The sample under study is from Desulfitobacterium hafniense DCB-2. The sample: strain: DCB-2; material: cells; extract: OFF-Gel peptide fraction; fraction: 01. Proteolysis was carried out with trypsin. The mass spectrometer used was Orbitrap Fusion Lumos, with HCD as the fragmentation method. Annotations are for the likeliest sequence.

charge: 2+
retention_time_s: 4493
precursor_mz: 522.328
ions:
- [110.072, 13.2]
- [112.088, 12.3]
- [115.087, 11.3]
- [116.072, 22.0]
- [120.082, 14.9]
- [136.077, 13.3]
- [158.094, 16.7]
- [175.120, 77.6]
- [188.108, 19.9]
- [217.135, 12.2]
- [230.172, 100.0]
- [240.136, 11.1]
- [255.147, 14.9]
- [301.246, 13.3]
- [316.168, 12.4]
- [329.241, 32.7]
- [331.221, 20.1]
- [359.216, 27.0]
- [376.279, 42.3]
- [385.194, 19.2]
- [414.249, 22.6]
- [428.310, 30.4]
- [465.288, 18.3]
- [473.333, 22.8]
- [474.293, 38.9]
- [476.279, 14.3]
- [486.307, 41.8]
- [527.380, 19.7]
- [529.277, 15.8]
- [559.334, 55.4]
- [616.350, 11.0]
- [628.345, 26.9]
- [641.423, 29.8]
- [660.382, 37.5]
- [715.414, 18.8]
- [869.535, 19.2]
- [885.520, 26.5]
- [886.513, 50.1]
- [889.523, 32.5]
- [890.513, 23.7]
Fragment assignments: 175.120: y1; 616.350: y5; 715.414: y6; 329.241: b1; 428.310: b2; 527.380: b3; 641.423: b4; 869.535: b6; 158.094: y1-NH3; 301.246: a1; 112.088: imm R-NH3; 230.172: tag ion
Top hit: (tmt)-VVVNLDR (confident)
Molecular formula: C43[13C]4H83N12[15N]O13
Monoisotopic mass: 1042.6338 Da
Matched intensity: 36%
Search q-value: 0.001
Organism: Desulfitobacterium hafniense